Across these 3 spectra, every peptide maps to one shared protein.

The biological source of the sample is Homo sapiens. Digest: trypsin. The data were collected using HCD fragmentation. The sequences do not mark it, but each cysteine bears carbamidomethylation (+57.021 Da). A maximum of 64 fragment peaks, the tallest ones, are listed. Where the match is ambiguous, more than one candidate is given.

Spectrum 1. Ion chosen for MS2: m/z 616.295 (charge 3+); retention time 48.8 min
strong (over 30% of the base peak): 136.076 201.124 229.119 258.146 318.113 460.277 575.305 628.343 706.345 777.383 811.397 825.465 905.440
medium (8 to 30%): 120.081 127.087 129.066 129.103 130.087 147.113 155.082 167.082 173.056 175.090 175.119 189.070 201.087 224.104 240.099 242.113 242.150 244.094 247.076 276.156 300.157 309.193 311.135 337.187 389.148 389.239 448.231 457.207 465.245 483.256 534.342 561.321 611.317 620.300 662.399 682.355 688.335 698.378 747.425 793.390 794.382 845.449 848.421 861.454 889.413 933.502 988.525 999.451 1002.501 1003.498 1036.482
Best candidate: GPSIQQAEMGAAMDALEK, very strong
Peak assignments:
mz,ion
147.113,y1+
276.156,y2+
389.239,y3+
460.277,y4+
575.305,y5+
706.345,y6+
777.383,y7+
848.421,y8+
905.440,y9+
1036.482,y10+
155.082,b2+
242.113,b3+
483.256,b5+
611.317,b6+
682.355,b7+
811.397,b8+
999.451,b10+
129.103,y1-H2O+
130.087,y1-NH3+
258.146,y2-H2O+
688.335,y6-H2O+
224.104,b3-H2O+
337.187,b4-H2O+
465.245,b5-H2O+
793.390,b8-H2O+
127.087,a2+
129.066,GA internal
189.070,MG internal
201.087,AE internal
201.124,SI internal
242.150,IQ internal
247.076,MD internal
300.157,DAL internal
318.113,EMG internal
389.148,AEMG internal
457.207,QQAE internal

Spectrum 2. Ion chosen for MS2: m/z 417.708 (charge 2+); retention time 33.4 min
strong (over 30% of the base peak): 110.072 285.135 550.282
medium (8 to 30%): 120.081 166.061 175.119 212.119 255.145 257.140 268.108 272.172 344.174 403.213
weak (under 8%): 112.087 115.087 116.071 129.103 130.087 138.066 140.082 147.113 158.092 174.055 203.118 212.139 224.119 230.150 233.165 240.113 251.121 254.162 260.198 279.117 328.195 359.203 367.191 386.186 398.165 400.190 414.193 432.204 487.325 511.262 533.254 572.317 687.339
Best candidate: FHFMPR, very strong
Peak assignments:
mz,ion
175.119,y1+
272.172,y2+
403.213,y3+
550.282,y4+
687.339,y5+
344.174,y5++
285.135,b2+
432.204,b3+
158.092,y1-NH3+
254.162,y2-H2O+
255.145,y2-NH3+
386.186,y3-NH3+
533.254,y4-NH3+
414.193,b3-H2O+
257.140,a2+
251.121,FM-CO internal
279.117,FM internal
110.072,immonium H
112.087,immonium R-NH3
120.081,immonium F

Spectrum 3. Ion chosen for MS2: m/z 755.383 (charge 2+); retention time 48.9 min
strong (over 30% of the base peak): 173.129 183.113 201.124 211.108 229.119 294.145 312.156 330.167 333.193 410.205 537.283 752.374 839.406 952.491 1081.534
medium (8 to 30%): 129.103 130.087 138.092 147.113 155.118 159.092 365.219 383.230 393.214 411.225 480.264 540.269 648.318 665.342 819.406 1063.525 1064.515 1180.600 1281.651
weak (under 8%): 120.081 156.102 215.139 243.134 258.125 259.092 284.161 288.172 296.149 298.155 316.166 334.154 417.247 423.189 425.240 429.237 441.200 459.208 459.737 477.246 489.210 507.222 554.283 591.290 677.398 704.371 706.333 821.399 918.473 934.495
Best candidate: EVTVELSSQGFWK, very strong
Peak assignments:
mz,ion
147.113,y1+
333.193,y2+
480.264,y3+
537.283,y4+
665.342,y5+
752.374,y6+
839.406,y7+
952.491,y8+
1081.534,y9+
1180.600,y10+
1281.651,y11+
229.119,b2+
330.167,b3+
429.237,b4+
129.103,y1-H2O+
130.087,y1-NH3+
316.166,y2-NH3+
648.318,y5-NH3+
821.399,y7-H2O+
1063.525,y9-H2O+
1064.515,y9-NH3+
211.108,b2-H2O+
312.156,b3-H2O+
411.225,b4-H2O+
540.269,b5-H2O+
201.124,a2+
215.139,EL-CO internal
243.134,EL internal
334.154,FW internal
120.081,immonium F
159.092,immonium W

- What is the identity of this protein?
  Ribonuclease 3 (DROSHA, Q9NRR4).

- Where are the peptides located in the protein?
  FHFMPR (679-684), EVTVELSSQGFWK (837-849), GPSIQQAEMGAAMDALEK (1314-1331).

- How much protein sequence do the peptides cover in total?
  covered=37; length=1374 residues; coverage=3%